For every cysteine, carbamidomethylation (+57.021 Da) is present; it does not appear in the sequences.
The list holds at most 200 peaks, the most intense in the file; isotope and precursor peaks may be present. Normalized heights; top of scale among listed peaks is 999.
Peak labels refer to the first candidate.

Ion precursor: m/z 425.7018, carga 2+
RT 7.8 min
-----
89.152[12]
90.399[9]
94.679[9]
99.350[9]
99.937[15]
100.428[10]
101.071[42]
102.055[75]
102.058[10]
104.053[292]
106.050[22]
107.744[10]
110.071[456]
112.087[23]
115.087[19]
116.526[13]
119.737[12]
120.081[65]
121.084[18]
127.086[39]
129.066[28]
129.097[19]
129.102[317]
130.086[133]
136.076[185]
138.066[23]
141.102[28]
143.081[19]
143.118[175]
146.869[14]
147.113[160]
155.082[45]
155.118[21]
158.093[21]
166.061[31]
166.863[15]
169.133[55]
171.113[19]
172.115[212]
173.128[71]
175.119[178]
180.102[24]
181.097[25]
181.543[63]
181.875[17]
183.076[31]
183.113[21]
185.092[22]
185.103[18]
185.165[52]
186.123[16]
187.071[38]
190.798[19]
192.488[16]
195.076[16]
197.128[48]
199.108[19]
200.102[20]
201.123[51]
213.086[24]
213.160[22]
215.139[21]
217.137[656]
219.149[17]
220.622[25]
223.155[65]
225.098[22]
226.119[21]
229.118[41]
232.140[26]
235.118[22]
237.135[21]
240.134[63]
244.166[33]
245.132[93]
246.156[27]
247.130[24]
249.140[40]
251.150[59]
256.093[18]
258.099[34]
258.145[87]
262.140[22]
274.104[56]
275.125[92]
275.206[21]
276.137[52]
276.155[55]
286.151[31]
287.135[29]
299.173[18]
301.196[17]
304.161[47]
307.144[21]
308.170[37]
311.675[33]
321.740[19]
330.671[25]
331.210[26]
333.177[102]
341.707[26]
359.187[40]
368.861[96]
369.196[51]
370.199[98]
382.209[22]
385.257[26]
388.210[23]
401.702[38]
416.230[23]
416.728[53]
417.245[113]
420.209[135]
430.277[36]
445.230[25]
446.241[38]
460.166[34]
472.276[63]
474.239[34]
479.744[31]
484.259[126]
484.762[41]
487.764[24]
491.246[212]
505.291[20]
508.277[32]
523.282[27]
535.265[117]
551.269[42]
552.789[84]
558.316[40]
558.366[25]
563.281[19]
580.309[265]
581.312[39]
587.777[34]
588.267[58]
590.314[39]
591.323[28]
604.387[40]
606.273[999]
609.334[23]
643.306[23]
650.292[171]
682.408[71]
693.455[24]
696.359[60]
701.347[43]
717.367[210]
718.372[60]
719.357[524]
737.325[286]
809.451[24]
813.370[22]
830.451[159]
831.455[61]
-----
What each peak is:
102.055	E immonium
104.053	M immonium
129.102	y1-H2O
130.086	y1-NH3
147.113	y1
217.137	a2
245.132	b2
256.093	int(DAS-H2O)
258.145	y2-H2O
274.104	int(DAS)
276.155	y2
333.177	y3
420.209	y4
491.246	y5
588.267	y6-H2O
606.273	y6
701.347	y7-H2O
719.357	y7
Proposed sequence: MLDASGEK, almost certain
PTMs: none
Calculated mass: 849.3902 Da
Backbone bonds with an ion: 7 of 7
From protein: DNA-binding protein Ikaros (IKZF1, Q13422)
Species: Homo sapiens
Another precursor seems to contribute: ERHQVIQTVHPVEK (4+), giving b2 286.151, y4 472.276, b4 551.269, y5 609.334, y7 809.451

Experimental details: Source organism: Homo sapiens. Conditions of this sample: strain: JVM2; material: nuclear protein extract; genotype: BioID2-SOX11 fusion; treatment: doxycycline 0.1 ug/mL and biotin 50 uM; time: 24 h; extract: streptavidin pull-down of biotinylated proteins. Digestion was done with trypsin. Acquisition details: instrument Orbitrap Fusion Lumos, fragmentation HCD.